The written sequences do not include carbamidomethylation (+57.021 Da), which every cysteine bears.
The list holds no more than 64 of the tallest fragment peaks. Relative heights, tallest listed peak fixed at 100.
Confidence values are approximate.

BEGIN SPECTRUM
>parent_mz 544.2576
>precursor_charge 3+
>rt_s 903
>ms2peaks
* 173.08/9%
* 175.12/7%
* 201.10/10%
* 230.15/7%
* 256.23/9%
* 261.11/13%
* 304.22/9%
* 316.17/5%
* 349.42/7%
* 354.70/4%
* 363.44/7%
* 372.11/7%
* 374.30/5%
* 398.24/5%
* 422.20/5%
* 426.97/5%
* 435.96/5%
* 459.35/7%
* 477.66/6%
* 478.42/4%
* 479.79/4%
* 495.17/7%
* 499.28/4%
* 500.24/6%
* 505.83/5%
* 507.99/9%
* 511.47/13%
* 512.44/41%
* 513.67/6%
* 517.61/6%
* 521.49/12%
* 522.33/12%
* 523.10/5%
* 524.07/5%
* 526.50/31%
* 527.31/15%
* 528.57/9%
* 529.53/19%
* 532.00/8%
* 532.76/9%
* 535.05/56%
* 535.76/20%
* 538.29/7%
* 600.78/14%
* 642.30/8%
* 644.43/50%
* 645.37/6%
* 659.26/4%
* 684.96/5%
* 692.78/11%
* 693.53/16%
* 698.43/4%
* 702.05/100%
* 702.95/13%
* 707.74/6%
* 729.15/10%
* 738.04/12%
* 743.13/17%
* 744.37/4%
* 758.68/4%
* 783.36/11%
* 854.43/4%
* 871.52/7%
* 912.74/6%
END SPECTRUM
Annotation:
175.12 y1
459.35 y3
659.26 y5
600.78 y10²⁺
644.43 y11²⁺
692.78 y12²⁺
729.15 b13²⁺
535.05 y9-H2O²⁺
316.17 a3
Leading candidate: M[Oxidation]VD[Dehydrated]SNPTQTAEQRR
Confidence: likely, 80%
Precursor neutral mass: 1629.751 Da

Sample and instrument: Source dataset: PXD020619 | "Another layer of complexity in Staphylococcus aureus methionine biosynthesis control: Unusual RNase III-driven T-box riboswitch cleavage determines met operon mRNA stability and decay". The specimen is from Staphylococcus aureus subsp. aureus str. Newman. Cleaved with trypsin. Fragmentation: CID. Fragment tolerance: 0.5 m/z.